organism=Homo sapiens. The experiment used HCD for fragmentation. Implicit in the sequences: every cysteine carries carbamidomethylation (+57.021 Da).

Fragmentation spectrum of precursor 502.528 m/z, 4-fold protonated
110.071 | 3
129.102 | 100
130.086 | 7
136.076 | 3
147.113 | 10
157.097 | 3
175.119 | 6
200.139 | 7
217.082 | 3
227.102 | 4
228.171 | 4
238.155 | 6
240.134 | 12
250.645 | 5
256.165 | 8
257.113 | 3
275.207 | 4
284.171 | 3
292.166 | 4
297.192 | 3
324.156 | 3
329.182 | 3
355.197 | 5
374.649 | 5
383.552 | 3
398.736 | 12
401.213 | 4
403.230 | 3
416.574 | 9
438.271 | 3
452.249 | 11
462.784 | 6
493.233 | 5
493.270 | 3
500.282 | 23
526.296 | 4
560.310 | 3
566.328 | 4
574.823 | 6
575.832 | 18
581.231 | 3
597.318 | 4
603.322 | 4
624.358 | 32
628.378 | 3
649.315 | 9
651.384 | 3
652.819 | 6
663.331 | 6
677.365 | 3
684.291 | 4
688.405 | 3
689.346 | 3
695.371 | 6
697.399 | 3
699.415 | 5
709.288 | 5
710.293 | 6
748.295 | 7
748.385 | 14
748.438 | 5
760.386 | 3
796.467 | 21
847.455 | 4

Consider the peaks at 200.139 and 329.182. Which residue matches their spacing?
The spacing of 129.043 matches glutamate (E), whose residue mass is 129.043.

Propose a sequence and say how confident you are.
AKESSEKPPEKPAKPERV
Probability: 0.99
Other candidates: none in contention

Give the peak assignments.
{"200.139": "b2", "250.645": "y4^2", "297.192": "int(KPA)", "324.156": "int(PPE)", "329.182": "b3", "355.197": "int(EKP)", "398.736": "y7^2", "403.230": "y3", "416.574": "y11^3", "452.249": "int(EKPP)", "462.784": "y8^2", "500.282": "y4", "560.310": "y15^3", "575.832": "y10^2", "603.322": "y16^3", "624.358": "y11^2", "628.378": "y5", "651.384": "int(PEKPAK)", "688.405": "y12^2", "699.415": "y6", "760.386": "b7", "796.467": "y7"}

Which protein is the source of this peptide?
Microtubule-associated protein 1A (MAP1A, P78559), residues 363 to 380.

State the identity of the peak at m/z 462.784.
m/z 462.784 is labelled y8^2, which refers to the last 8 residues (KPAKPERV), charge 2+.

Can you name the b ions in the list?
b2, b3 and b7.

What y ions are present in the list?
y3, y4, y5, y6, y7, y8, y10, y11, y12, y15 and y16.